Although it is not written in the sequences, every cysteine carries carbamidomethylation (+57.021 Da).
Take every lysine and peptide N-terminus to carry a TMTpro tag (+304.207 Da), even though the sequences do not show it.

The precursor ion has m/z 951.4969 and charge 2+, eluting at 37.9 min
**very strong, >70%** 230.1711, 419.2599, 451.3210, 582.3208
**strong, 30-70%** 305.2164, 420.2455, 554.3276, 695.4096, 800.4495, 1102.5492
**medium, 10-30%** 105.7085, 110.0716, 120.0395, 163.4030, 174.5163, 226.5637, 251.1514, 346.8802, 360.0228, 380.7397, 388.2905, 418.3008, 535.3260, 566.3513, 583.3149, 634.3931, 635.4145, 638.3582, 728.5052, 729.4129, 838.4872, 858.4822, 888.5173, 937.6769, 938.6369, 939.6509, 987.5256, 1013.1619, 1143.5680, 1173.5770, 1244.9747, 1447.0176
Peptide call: NYIYEDAYDK
Reliability: very high
Also possible: none found
PTMs: only the fixed ones; Mass error: +4.7 ppm; Intensity explained: 51%; Bond coverage: 9 of 9; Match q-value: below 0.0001; Source protein: Ubiquitin-protein ligase E3C (Ube3c, Q80U95); Location: 730-739; Taxon: Mus musculus; Residues whose order the peaks leave open: none
Matched peaks: 451.3210 y1; 566.3513 y2; 729.4129 y3; 800.4495 y4; 419.2599 b1; 582.3208 b2; 695.4096 b3; 858.4822 b4; 987.5256 b5; 1102.5492 b6; 1173.5770 b7; 554.3276 a2; 305.2164 intact tag

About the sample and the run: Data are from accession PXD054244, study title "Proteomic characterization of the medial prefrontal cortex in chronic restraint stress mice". This sample is of Mus musculus origin. The digest was prepared with trypsin. Data acquired on Orbitrap Fusion Lumos.